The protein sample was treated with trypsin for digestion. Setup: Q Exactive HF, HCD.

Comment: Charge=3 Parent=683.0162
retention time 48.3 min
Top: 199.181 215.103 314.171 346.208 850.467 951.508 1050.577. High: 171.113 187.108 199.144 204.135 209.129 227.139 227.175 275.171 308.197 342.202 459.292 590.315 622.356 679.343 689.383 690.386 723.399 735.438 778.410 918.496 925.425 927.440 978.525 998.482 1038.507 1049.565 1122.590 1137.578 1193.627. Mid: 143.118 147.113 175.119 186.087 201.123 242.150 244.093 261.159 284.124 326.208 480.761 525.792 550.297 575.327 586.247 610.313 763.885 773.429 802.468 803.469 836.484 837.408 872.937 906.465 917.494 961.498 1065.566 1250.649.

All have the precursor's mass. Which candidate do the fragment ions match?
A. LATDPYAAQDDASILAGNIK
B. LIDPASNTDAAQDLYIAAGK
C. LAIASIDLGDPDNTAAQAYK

B
Totals of matched b and y ions: 2 for A, 14 for B and 1 for C.

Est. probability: 99%
Fragment ions:
  147.113 y1
  204.135 y2
  275.171 y3
  346.208 y4
  459.292 y5
  622.356 y6
  735.438 y7
  850.467 y8
  978.525 y9
  1049.565 y10
  227.175 b2
  342.202 b3
  927.440 b9
  998.482 b10
  187.108 y2-NH3
  961.498 y9-NH3
  480.761 y9-H2O++
  199.181 a2
  284.124 int DPA
  586.247 int PASNTD